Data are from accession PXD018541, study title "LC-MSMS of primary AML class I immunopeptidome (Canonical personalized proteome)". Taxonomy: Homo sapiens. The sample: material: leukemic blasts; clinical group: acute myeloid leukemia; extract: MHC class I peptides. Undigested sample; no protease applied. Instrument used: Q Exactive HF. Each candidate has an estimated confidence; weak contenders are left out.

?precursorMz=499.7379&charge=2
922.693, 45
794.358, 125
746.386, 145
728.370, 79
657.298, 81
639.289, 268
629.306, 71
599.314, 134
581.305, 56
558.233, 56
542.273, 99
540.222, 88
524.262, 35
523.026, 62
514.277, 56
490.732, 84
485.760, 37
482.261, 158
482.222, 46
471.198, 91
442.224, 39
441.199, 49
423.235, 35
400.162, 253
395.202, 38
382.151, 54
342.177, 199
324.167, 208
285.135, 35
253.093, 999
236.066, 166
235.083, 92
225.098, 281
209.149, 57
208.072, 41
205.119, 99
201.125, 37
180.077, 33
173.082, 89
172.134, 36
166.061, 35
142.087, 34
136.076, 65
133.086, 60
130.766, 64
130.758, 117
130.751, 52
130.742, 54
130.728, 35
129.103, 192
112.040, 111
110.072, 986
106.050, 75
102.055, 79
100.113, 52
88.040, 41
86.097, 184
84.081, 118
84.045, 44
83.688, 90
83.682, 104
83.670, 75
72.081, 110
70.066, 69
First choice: DHFASVHSV
Conf.: very strong
Modifications: none
Formula: C44H63N13O14
Calculated monoisotopic mass: 997.4617 Da
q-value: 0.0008
From protein: Intraflagellar transport protein 25 homolog (IFT25, Q9Y547)
Organism: Homo sapiens
Ions assigned: [(205.119, "y2"), (342.177, "y3"), (599.314, "y6"), (746.386, "y7"), (442.224, "y8^2+"), (253.093, "b2"), (400.162, "b3"), (471.198, "b4"), (558.233, "b5"), (657.298, "b6"), (794.358, "b7"), (441.199, "b8^2+"), (324.167, "y3-H2O"), (423.235, "y4-H2O"), (581.305, "y6-H2O"), (728.370, "y7-H2O"), (235.083, "b2-H2O"), (382.151, "b3-H2O"), (540.222, "b5-H2O"), (639.289, "b6-H2O"), (88.040, "a1"), (225.098, "a2"), (629.306, "a6"), (490.732, "precursor-H2O^2+"), (285.135, "internal HF"), (395.202, "internal ASVH"), (72.081, "Imm-V"), (110.072, "Imm-H")]